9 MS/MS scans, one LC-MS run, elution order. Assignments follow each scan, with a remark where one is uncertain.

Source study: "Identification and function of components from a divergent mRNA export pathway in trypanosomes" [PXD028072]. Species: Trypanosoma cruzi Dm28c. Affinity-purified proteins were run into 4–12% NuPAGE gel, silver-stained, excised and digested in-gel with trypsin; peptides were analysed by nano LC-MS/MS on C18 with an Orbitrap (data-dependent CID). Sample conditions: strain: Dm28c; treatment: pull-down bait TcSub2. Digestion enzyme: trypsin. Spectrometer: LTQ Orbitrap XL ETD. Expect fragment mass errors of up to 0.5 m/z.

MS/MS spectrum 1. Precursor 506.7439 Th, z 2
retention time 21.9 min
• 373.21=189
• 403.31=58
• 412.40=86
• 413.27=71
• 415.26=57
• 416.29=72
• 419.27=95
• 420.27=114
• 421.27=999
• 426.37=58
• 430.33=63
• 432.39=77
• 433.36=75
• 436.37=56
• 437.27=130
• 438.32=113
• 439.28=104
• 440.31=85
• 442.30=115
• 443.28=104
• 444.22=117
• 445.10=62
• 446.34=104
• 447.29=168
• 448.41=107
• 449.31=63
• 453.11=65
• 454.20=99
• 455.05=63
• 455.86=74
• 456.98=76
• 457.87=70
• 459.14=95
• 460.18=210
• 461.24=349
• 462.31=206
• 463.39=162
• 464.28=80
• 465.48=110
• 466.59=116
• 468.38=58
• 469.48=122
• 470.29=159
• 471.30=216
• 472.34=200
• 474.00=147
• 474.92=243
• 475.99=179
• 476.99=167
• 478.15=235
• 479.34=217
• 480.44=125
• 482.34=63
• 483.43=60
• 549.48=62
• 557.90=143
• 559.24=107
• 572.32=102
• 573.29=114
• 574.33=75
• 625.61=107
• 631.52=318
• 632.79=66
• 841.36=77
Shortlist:
1. GNPNAADPTR, toss-up
Marked peaks:
• 373.21=189 (y3)
• 403.31=58 (n/a)
• 412.40=86 (n/a)
• 413.27=71 (n/a)
• 415.26=57 (n/a)
• 416.29=72 (n/a)
• 419.27=95 (n/a)
• 420.27=114 (n/a)
• 421.27=999 (y8++)
• 426.37=58 (n/a)
• 430.33=63 (n/a)
• 432.39=77 (n/a)
• 433.36=75 (n/a)
• 436.37=56 (n/a)
• 437.27=130 (b5-NH3)
• 438.32=113 (n/a)
• 439.28=104 (n/a)
• 440.31=85 (n/a)
• 442.30=115 (n/a)
• 443.28=104 (n/a)
• 444.22=117 (n/a)
• 445.10=62 (n/a)
• 446.34=104 (n/a)
• 447.29=168 (n/a)
• 448.41=107 (n/a)
• 449.31=63 (n/a)
• 453.11=65 (n/a)
• 454.20=99 (b5)
• 455.05=63 (n/a)
• 455.86=74 (n/a)
• 456.98=76 (n/a)
• 457.87=70 (n/a)
• 459.14=95 (n/a)
• 460.18=210 (n/a)
• 461.24=349 (n/a)
• 462.31=206 (n/a)
• 463.39=162 (n/a)
• 464.28=80 (n/a)
• 465.48=110 (n/a)
• 466.59=116 (n/a)
• 468.38=58 (n/a)
• 469.48=122 (n/a)
• 470.29=159 (n/a)
• 471.30=216 (n/a)
• 472.34=200 (n/a)
• 474.00=147 (n/a)
• 474.92=243 (n/a)
• 475.99=179 (n/a)
• 476.99=167 (n/a)
• 478.15=235 (n/a)
• 479.34=217 (n/a)
• 480.44=125 (n/a)
• 482.34=63 (n/a)
• 483.43=60 (n/a)
• 549.48=62 (n/a)
• 557.90=143 (n/a)
• 559.24=107 (y5)
• 572.32=102 (n/a)
• 573.29=114 (n/a)
• 574.33=75 (n/a)
• 625.61=107 (n/a)
• 631.52=318 (n/a)
• 632.79=66 (n/a)
• 841.36=77 (y8)

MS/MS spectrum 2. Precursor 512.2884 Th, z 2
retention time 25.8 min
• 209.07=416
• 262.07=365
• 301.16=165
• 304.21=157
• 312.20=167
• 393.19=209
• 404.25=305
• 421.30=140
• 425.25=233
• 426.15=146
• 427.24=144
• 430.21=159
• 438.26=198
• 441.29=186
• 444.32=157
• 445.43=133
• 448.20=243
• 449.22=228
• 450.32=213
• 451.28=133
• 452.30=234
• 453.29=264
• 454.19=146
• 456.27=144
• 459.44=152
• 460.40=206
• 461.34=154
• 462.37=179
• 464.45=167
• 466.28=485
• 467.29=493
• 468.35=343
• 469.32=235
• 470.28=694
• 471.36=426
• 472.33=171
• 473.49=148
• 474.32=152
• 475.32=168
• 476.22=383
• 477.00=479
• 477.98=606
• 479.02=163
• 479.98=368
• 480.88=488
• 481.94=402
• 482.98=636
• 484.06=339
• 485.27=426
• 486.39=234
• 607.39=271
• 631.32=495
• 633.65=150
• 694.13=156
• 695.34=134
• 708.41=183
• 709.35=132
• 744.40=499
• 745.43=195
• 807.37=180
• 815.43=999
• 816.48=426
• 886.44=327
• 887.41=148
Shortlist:
1. HAAISQQLR, near certain
Marked peaks:
• 209.07=416 (b2)
• 262.07=365 (b3-H2O)
• 301.16=165 (n/a)
• 304.21=157 (n/a)
• 312.20=167 (n/a)
• 393.19=209 (b4)
• 404.25=305 (n/a)
• 421.30=140 (n/a)
• 425.25=233 (n/a)
• 426.15=146 (n/a)
• 427.24=144 (n/a)
• 430.21=159 (n/a)
• 438.26=198 (n/a)
• 441.29=186 (n/a)
• 444.32=157 (n/a)
• 445.43=133 (n/a)
• 448.20=243 (n/a)
• 449.22=228 (n/a)
• 450.32=213 (n/a)
• 451.28=133 (n/a)
• 452.30=234 (n/a)
• 453.29=264 (n/a)
• 454.19=146 (n/a)
• 456.27=144 (n/a)
• 459.44=152 (n/a)
• 460.40=206 (n/a)
• 461.34=154 (n/a)
• 462.37=179 (n/a)
• 464.45=167 (n/a)
• 466.28=485 (n/a)
• 467.29=493 (n/a)
• 468.35=343 (n/a)
• 469.32=235 (n/a)
• 470.28=694 (n/a)
• 471.36=426 (n/a)
• 472.33=171 (n/a)
• 473.49=148 (n/a)
• 474.32=152 (n/a)
• 475.32=168 (n/a)
• 476.22=383 (n/a)
• 477.00=479 (n/a)
• 477.98=606 (n/a)
• 479.02=163 (n/a)
• 479.98=368 (n/a)
• 480.88=488 (n/a)
• 481.94=402 (n/a)
• 482.98=636 (n/a)
• 484.06=339 (n/a)
• 485.27=426 (n/a)
• 486.39=234 (n/a)
• 607.39=271 (n/a)
• 631.32=495 (y5)
• 633.65=150 (n/a)
• 694.13=156 (n/a)
• 695.34=134 (n/a)
• 708.41=183 (n/a)
• 709.35=132 (n/a)
• 744.40=499 (y6)
• 745.43=195 (y6 isotope)
• 807.37=180 (n/a)
• 815.43=999 (y7)
• 816.48=426 (y7 isotope)
• 886.44=327 (y8)
• 887.41=148 (y8 isotope)

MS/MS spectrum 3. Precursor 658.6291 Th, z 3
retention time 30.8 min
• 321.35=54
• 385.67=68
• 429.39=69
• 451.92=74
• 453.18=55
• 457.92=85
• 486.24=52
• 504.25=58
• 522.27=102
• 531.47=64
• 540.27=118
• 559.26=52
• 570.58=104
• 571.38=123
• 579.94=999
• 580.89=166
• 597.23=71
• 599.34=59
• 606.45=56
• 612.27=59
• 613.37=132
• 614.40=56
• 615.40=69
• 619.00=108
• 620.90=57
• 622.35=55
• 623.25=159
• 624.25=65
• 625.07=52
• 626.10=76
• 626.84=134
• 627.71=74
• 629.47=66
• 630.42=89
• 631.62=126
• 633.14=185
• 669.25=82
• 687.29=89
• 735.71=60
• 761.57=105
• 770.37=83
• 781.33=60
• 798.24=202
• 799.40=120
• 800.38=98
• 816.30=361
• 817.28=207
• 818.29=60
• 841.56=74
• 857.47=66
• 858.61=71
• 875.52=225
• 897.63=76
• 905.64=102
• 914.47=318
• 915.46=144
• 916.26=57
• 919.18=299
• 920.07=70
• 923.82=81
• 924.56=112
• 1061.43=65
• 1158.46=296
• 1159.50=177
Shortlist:
1. HSNNSFEPFGSHEQTQK, near certain
Marked peaks:
• 321.35=54 (n/a)
• 385.67=68 (y6++)
• 429.39=69 (y7++)
• 451.92=74 (n/a)
• 453.18=55 (b4)
• 457.92=85 (y8++)
• 486.24=52 (y4-H2O)
• 504.25=58 (y4)
• 522.27=102 (n/a)
• 531.47=64 (y9++)
• 540.27=118 (b5)
• 559.26=52 (b10++)
• 570.58=104 (n/a)
• 571.38=123 (n/a)
• 579.94=999 (y10++)
• 580.89=166 (n/a)
• 597.23=71 (n/a)
• 599.34=59 (n/a)
• 606.45=56 (n/a)
• 612.27=59 (n/a)
• 613.37=132 (n/a)
• 614.40=56 (n/a)
• 615.40=69 (n/a)
• 619.00=108 (n/a)
• 620.90=57 (n/a)
• 622.35=55 (n/a)
• 623.25=159 (n/a)
• 624.25=65 (n/a)
• 625.07=52 (n/a)
• 626.10=76 (n/a)
• 626.84=134 (n/a)
• 627.71=74 (n/a)
• 629.47=66 (n/a)
• 630.42=89 (n/a)
• 631.62=126 (n/a)
• 633.14=185 (y5)
• 669.25=82 (b6-H2O)
• 687.29=89 (b6)
• 735.71=60 (b13++)
• 761.57=105 (y13++)
• 770.37=83 (y6)
• 781.33=60 (n/a)
• 798.24=202 (b7-H2O)
• 799.40=120 (b7-H2O isotope)
• 800.38=98 (n/a)
• 816.30=361 (b7)
• 817.28=207 (b7 isotope)
• 818.29=60 (n/a)
• 841.56=74 (n/a)
• 857.47=66 (y7)
• 858.61=71 (n/a)
• 875.52=225 (y15++)
• 897.63=76 (n/a)
• 905.64=102 (b16-H2O++)
• 914.47=318 (y8 or b16++)
• 915.46=144 (n/a)
• 916.26=57 (n/a)
• 919.18=299 (y16++)
• 920.07=70 (n/a)
• 923.82=81 (n/a)
• 924.56=112 (n/a)
• 1061.43=65 (y9)
• 1158.46=296 (y10)
• 1159.50=177 (y10 isotope)

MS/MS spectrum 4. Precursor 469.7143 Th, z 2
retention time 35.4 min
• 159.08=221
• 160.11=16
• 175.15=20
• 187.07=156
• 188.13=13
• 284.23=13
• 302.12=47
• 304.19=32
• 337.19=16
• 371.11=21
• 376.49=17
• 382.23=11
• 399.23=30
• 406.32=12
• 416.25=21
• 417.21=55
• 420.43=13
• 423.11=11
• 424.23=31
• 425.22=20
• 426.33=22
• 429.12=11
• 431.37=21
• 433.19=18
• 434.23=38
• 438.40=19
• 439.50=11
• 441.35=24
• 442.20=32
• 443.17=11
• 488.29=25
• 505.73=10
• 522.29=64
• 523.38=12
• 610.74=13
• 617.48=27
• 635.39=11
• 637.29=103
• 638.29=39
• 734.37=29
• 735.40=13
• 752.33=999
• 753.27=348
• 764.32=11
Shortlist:
1. SVDDAFER, near certain
Marked peaks:
• 159.08=221 (a2)
• 160.11=16 (n/a)
• 175.15=20 (y1)
• 187.07=156 (b2)
• 188.13=13 (n/a)
• 284.23=13 (n/a)
• 302.12=47 (b3)
• 304.19=32 (y2)
• 337.19=16 (n/a)
• 371.11=21 (n/a)
• 376.49=17 (n/a)
• 382.23=11 (n/a)
• 399.23=30 (b4-H2O)
• 406.32=12 (n/a)
• 416.25=21 (n/a)
• 417.21=55 (b4)
• 420.43=13 (n/a)
• 423.11=11 (n/a)
• 424.23=31 (n/a)
• 425.22=20 (n/a)
• 426.33=22 (y7++)
• 429.12=11 (n/a)
• 431.37=21 (n/a)
• 433.19=18 (n/a)
• 434.23=38 (y3-NH3)
• 438.40=19 (n/a)
• 439.50=11 (n/a)
• 441.35=24 (n/a)
• 442.20=32 (n/a)
• 443.17=11 (n/a)
• 488.29=25 (b5)
• 505.73=10 (n/a)
• 522.29=64 (y4)
• 523.38=12 (y4 isotope)
• 610.74=13 (n/a)
• 617.48=27 (n/a)
• 635.39=11 (n/a)
• 637.29=103 (y5)
• 638.29=39 (y5 isotope)
• 734.37=29 (y6-H2O)
• 735.40=13 (n/a)
• 752.33=999 (y6)
• 753.27=348 (y6 isotope)
• 764.32=11 (n/a)

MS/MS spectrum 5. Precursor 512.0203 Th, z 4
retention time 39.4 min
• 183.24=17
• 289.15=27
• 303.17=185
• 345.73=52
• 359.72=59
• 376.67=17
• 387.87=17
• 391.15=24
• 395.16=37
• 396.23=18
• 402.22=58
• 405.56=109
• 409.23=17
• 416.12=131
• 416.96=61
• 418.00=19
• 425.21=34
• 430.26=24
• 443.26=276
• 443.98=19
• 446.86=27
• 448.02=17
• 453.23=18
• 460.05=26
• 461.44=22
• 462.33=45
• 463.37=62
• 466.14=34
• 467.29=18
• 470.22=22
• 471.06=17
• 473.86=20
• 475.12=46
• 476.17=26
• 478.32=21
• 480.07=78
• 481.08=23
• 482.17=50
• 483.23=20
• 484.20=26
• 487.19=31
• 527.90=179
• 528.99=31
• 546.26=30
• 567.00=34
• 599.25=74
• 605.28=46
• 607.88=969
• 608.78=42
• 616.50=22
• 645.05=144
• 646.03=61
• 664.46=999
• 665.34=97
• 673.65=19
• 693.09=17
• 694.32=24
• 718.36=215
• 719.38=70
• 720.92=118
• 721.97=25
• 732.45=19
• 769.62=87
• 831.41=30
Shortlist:
1. IHSAVPLLC[+57.0215]DQQHAINTK, near certain
Marked peaks:
• 183.24=17 (n/a)
• 289.15=27 (n/a)
• 303.17=185 (b6++)
• 345.73=52 (n/a)
• 359.72=59 (n/a)
• 376.67=17 (n/a)
• 387.87=17 (n/a)
• 391.15=24 (b4-H2O)
• 395.16=37 (n/a)
• 396.23=18 (n/a)
• 402.22=58 (n/a)
• 405.56=109 (y10+++)
• 409.23=17 (n/a)
• 416.12=131 (b8++)
• 416.96=61 (n/a)
• 418.00=19 (n/a)
• 425.21=34 (n/a)
• 430.26=24 (n/a)
• 443.26=276 (y11+++)
• 443.98=19 (n/a)
• 446.86=27 (n/a)
• 448.02=17 (n/a)
• 453.23=18 (n/a)
• 460.05=26 (n/a)
• 461.44=22 (n/a)
• 462.33=45 (n/a)
• 463.37=62 (n/a)
• 466.14=34 (n/a)
• 467.29=18 (n/a)
• 470.22=22 (n/a)
• 471.06=17 (n/a)
• 473.86=20 (n/a)
• 475.12=46 (n/a)
• 476.17=26 (n/a)
• 478.32=21 (n/a)
• 480.07=78 (n/a)
• 481.08=23 (n/a)
• 482.17=50 (n/a)
• 483.23=20 (n/a)
• 484.20=26 (n/a)
• 487.19=31 (n/a)
• 527.90=179 (y9++)
• 528.99=31 (n/a)
• 546.26=30 (y5)
• 567.00=34 (n/a)
• 599.25=74 (n/a)
• 605.28=46 (b6)
• 607.88=969 (y10++)
• 608.78=42 (n/a)
• 616.50=22 (n/a)
• 645.05=144 (y17+++)
• 646.03=61 (n/a)
• 664.46=999 (y11++)
• 665.34=97 (n/a)
• 673.65=19 (n/a)
• 693.09=17 (n/a)
• 694.32=24 (n/a)
• 718.36=215 (b7)
• 719.38=70 (b7 isotope)
• 720.92=118 (y12++)
• 721.97=25 (n/a)
• 732.45=19 (n/a)
• 769.62=87 (y13++)
• 831.41=30 (b8)

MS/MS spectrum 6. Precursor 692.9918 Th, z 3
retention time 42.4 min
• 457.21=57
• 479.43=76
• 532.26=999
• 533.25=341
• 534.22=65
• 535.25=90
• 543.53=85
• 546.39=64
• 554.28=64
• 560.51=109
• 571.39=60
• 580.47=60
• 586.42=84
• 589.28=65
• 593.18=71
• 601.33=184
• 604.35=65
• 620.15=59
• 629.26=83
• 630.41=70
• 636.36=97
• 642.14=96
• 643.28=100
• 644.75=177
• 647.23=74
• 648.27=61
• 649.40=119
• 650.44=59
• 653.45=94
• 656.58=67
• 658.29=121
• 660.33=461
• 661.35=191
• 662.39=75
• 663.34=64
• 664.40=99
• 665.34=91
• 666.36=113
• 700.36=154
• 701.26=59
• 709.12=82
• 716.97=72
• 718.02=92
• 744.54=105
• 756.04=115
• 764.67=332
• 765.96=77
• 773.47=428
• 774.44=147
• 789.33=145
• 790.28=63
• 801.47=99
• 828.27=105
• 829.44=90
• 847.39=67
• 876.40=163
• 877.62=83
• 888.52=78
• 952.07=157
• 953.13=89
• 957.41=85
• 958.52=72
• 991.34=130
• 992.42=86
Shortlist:
1. LSHFSQQEEDSEQPFLR, near certain
Marked peaks:
• 457.21=57 (a4)
• 479.43=76 (n/a)
• 532.26=999 (y4)
• 533.25=341 (y4 isotope)
• 534.22=65 (n/a)
• 535.25=90 (n/a)
• 543.53=85 (n/a)
• 546.39=64 (n/a)
• 554.28=64 (b5-H2O)
• 560.51=109 (n/a)
• 571.39=60 (n/a)
• 580.47=60 (n/a)
• 586.42=84 (n/a)
• 589.28=65 (n/a)
• 593.18=71 (n/a)
• 601.33=184 (b10++)
• 604.35=65 (n/a)
• 620.15=59 (n/a)
• 629.26=83 (n/a)
• 630.41=70 (n/a)
• 636.36=97 (n/a)
• 642.14=96 (n/a)
• 643.28=100 (y5-NH3)
• 644.75=177 (b11++)
• 647.23=74 (n/a)
• 648.27=61 (n/a)
• 649.40=119 (n/a)
• 650.44=59 (n/a)
• 653.45=94 (n/a)
• 656.58=67 (n/a)
• 658.29=121 (n/a)
• 660.33=461 (y5)
• 661.35=191 (y5 isotope)
• 662.39=75 (n/a)
• 663.34=64 (n/a)
• 664.40=99 (n/a)
• 665.34=91 (n/a)
• 666.36=113 (n/a)
• 700.36=154 (b6 or b12-H2O++)
• 701.26=59 (n/a)
• 709.12=82 (n/a)
• 716.97=72 (n/a)
• 718.02=92 (n/a)
• 744.54=105 (n/a)
• 756.04=115 (n/a)
• 764.67=332 (n/a)
• 765.96=77 (n/a)
• 773.47=428 (b13++)
• 774.44=147 (n/a)
• 789.33=145 (y6)
• 790.28=63 (y6 isotope)
• 801.47=99 (n/a)
• 828.27=105 (b7)
• 829.44=90 (n/a)
• 847.39=67 (n/a)
• 876.40=163 (y7)
• 877.62=83 (n/a)
• 888.52=78 (n/a)
• 952.07=157 (b16++)
• 953.13=89 (n/a)
• 957.41=85 (b8)
• 958.52=72 (n/a)
• 991.34=130 (y8)
• 992.42=86 (y8 isotope)

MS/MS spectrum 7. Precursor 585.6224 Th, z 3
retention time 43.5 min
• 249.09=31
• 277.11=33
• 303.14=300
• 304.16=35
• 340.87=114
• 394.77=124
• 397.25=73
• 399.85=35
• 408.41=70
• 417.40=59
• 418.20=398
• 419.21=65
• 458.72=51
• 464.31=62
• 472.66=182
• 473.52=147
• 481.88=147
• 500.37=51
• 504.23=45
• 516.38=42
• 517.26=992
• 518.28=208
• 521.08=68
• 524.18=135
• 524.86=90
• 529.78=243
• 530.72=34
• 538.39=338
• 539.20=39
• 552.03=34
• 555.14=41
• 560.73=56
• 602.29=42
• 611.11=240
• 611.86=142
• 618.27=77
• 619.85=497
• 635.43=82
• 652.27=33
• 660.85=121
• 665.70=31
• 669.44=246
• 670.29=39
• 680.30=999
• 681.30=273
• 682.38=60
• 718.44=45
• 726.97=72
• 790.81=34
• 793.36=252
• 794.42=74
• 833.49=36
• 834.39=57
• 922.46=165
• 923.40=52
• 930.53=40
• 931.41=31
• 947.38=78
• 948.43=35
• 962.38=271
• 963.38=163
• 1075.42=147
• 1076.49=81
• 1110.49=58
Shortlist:
1. KFMNNPTEIYVDQR, near certain
Marked peaks:
• 249.09=31 (n/a)
• 277.11=33 (n/a)
• 303.14=300 (y2)
• 304.16=35 (n/a)
• 340.87=114 (y5++)
• 394.77=124 (n/a)
• 397.25=73 (y6++)
• 399.85=35 (n/a)
• 408.41=70 (n/a)
• 417.40=59 (b7++)
• 418.20=398 (y3)
• 419.21=65 (y3 isotope)
• 458.72=51 (n/a)
• 464.31=62 (n/a)
• 472.66=182 (b8-H2O++)
• 473.52=147 (n/a)
• 481.88=147 (b8++)
• 500.37=51 (n/a)
• 504.23=45 (b4-NH3)
• 516.38=42 (n/a)
• 517.26=992 (y4)
• 518.28=208 (y4 isotope)
• 521.08=68 (n/a)
• 524.18=135 (n/a)
• 524.86=90 (n/a)
• 529.78=243 (n/a)
• 530.72=34 (n/a)
• 538.39=338 (b9++)
• 539.20=39 (n/a)
• 552.03=34 (n/a)
• 555.14=41 (n/a)
• 560.73=56 (y9++)
• 602.29=42 (n/a)
• 611.11=240 (n/a)
• 611.86=142 (n/a)
• 618.27=77 (n/a)
• 619.85=497 (b10++)
• 635.43=82 (n/a)
• 652.27=33 (n/a)
• 660.85=121 (n/a)
• 665.70=31 (n/a)
• 669.44=246 (b11++)
• 670.29=39 (n/a)
• 680.30=999 (y5)
• 681.30=273 (y5 isotope)
• 682.38=60 (n/a)
• 718.44=45 (n/a)
• 726.97=72 (b12++)
• 790.81=34 (b13++)
• 793.36=252 (y6)
• 794.42=74 (y6 isotope)
• 833.49=36 (b7)
• 834.39=57 (n/a)
• 922.46=165 (y7)
• 923.40=52 (y7 isotope)
• 930.53=40 (n/a)
• 931.41=31 (n/a)
• 947.38=78 (n/a)
• 948.43=35 (n/a)
• 962.38=271 (b8)
• 963.38=163 (b8 isotope)
• 1075.42=147 (b9)
• 1076.49=81 (b9 isotope)
• 1110.49=58 (n/a)

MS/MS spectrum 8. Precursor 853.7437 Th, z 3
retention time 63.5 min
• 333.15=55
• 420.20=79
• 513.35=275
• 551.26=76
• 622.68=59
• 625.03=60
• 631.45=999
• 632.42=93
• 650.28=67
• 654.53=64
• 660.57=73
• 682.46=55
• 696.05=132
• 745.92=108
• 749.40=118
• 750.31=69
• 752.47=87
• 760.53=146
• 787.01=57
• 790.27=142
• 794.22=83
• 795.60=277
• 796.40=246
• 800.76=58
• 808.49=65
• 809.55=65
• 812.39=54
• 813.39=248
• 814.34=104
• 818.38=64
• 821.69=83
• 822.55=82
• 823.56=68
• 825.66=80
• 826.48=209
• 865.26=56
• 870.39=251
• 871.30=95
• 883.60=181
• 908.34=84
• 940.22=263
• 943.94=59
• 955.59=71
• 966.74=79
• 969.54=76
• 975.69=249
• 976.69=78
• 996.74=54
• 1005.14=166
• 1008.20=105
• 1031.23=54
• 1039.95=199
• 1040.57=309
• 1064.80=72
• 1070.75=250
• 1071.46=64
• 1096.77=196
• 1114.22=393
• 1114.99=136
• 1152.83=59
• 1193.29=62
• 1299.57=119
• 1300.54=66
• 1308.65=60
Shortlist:
1. RGEIGYDAESVAAAEAVGYVMSGTR, near certain
Marked peaks:
• 333.15=55 (y3)
• 420.20=79 (y4)
• 513.35=275 (b5)
• 551.26=76 (y5)
• 622.68=59 (n/a)
• 625.03=60 (b12++)
• 631.45=999 (n/a)
• 632.42=93 (n/a)
• 650.28=67 (y6)
• 654.53=64 (n/a)
• 660.57=73 (b13++)
• 682.46=55 (n/a)
• 696.05=132 (b14++)
• 745.92=108 (n/a)
• 749.40=118 (n/a)
• 750.31=69 (n/a)
• 752.47=87 (n/a)
• 760.53=146 (b15++)
• 787.01=57 (b16-H2O++)
• 790.27=142 (n/a)
• 794.22=83 (n/a)
• 795.60=277 (n/a)
• 796.40=246 (n/a)
• 800.76=58 (n/a)
• 808.49=65 (n/a)
• 809.55=65 (n/a)
• 812.39=54 (n/a)
• 813.39=248 (y7)
• 814.34=104 (y7 isotope)
• 818.38=64 (n/a)
• 821.69=83 (n/a)
• 822.55=82 (n/a)
• 823.56=68 (n/a)
• 825.66=80 (n/a)
• 826.48=209 (n/a)
• 865.26=56 (n/a)
• 870.39=251 (y8)
• 871.30=95 (y8 isotope)
• 883.60=181 (n/a)
• 908.34=84 (n/a)
• 940.22=263 (n/a)
• 943.94=59 (n/a)
• 955.59=71 (b19++)
• 966.74=79 (n/a)
• 969.54=76 (y9)
• 975.69=249 (n/a)
• 976.69=78 (n/a)
• 996.74=54 (n/a)
• 1005.14=166 (b20++)
• 1008.20=105 (n/a)
• 1031.23=54 (n/a)
• 1039.95=199 (n/a)
• 1040.57=309 (y10)
• 1064.80=72 (n/a)
• 1070.75=250 (b21++)
• 1071.46=64 (n/a)
• 1096.77=196 (n/a)
• 1114.22=393 (b22++)
• 1114.99=136 (n/a)
• 1152.83=59 (n/a)
• 1193.29=62 (n/a)
• 1299.57=119 (n/a)
• 1300.54=66 (n/a)
• 1308.65=60 (n/a)

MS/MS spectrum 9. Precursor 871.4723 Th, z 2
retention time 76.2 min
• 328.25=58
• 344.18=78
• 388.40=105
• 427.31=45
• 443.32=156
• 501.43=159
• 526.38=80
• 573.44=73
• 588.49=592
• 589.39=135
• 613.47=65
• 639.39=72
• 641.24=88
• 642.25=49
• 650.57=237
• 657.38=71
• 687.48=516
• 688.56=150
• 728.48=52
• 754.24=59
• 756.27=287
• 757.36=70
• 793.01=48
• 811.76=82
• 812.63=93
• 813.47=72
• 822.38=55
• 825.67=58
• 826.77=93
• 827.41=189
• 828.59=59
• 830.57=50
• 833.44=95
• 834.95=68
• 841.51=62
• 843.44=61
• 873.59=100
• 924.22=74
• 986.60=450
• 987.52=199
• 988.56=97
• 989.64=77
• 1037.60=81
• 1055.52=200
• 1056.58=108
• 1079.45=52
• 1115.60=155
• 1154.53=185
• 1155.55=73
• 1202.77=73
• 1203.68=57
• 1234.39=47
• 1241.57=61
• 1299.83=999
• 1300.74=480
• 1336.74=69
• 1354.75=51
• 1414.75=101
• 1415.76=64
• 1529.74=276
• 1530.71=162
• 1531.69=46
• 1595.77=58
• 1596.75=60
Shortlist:
1. VLDDPSELWVSLLQK, near certain
Marked peaks:
• 328.25=58 (b3)
• 344.18=78 (n/a)
• 388.40=105 (y3)
• 427.31=45 (n/a)
• 443.32=156 (b4)
• 501.43=159 (y4)
• 526.38=80 (n/a)
• 573.44=73 (n/a)
• 588.49=592 (y5)
• 589.39=135 (y5 isotope)
• 613.47=65 (n/a)
• 639.39=72 (n/a)
• 641.24=88 (n/a)
• 642.25=49 (n/a)
• 650.57=237 (y11++)
• 657.38=71 (n/a)
• 687.48=516 (y6)
• 688.56=150 (y6 isotope)
• 728.48=52 (n/a)
• 754.24=59 (n/a)
• 756.27=287 (b7)
• 757.36=70 (b7 isotope)
• 793.01=48 (n/a)
• 811.76=82 (n/a)
• 812.63=93 (n/a)
• 813.47=72 (n/a)
• 822.38=55 (n/a)
• 825.67=58 (n/a)
• 826.77=93 (n/a)
• 827.41=189 (n/a)
• 828.59=59 (n/a)
• 830.57=50 (n/a)
• 833.44=95 (n/a)
• 834.95=68 (n/a)
• 841.51=62 (a8)
• 843.44=61 (n/a)
• 873.59=100 (y7)
• 924.22=74 (n/a)
• 986.60=450 (y8)
• 987.52=199 (y8 isotope)
• 988.56=97 (n/a)
• 989.64=77 (n/a)
• 1037.60=81 (b9-H2O)
• 1055.52=200 (b9)
• 1056.58=108 (b9 isotope)
• 1079.45=52 (n/a)
• 1115.60=155 (y9)
• 1154.53=185 (b10)
• 1155.55=73 (b10 isotope)
• 1202.77=73 (y10)
• 1203.68=57 (y10 isotope)
• 1234.39=47 (n/a)
• 1241.57=61 (b11)
• 1299.83=999 (y11)
• 1300.74=480 (y11 isotope)
• 1336.74=69 (b12-H2O)
• 1354.75=51 (b12)
• 1414.75=101 (y12)
• 1415.76=64 (y12 isotope)
• 1529.74=276 (y13)
• 1530.71=162 (y13 isotope)
• 1531.69=46 (n/a)
• 1595.77=58 (b14)
• 1596.75=60 (b14 isotope)